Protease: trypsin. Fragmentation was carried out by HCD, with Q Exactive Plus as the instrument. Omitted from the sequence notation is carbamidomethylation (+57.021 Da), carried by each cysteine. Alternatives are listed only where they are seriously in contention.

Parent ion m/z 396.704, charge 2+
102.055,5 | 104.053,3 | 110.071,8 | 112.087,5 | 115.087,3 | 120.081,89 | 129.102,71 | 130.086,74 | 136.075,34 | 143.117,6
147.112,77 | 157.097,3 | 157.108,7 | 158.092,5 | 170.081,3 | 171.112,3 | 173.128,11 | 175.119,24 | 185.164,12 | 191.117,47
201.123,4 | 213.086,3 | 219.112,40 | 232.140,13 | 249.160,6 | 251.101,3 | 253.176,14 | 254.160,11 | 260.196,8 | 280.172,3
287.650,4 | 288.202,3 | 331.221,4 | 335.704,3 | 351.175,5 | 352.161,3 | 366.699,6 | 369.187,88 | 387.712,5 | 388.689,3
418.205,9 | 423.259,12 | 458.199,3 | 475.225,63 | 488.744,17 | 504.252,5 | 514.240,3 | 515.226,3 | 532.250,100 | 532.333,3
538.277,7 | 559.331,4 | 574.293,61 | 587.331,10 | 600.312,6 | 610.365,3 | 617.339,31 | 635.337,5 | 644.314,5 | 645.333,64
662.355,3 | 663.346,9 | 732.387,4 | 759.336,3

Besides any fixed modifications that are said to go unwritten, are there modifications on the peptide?
None to report.

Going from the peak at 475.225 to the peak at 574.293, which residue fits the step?
The step is 99.068; valine (V) has residue mass 99.068 and matches it.

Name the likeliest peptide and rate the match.
FAVGGEGR
Probability: 0.99

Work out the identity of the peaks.
102.06: imm E | 112.09: imm R-NH3 | 120.08: imm F | 157.11: y1-H2O | 158.09: y1-NH3 | 175.12: y1 | 191.12: a2 | 219.11: b2 | 232.14: y2 | 287.65: y6^2 | 418.21: y4 | 458.20: y5-NH3 | 475.23: y5 | 574.29: y6 | 645.33: y7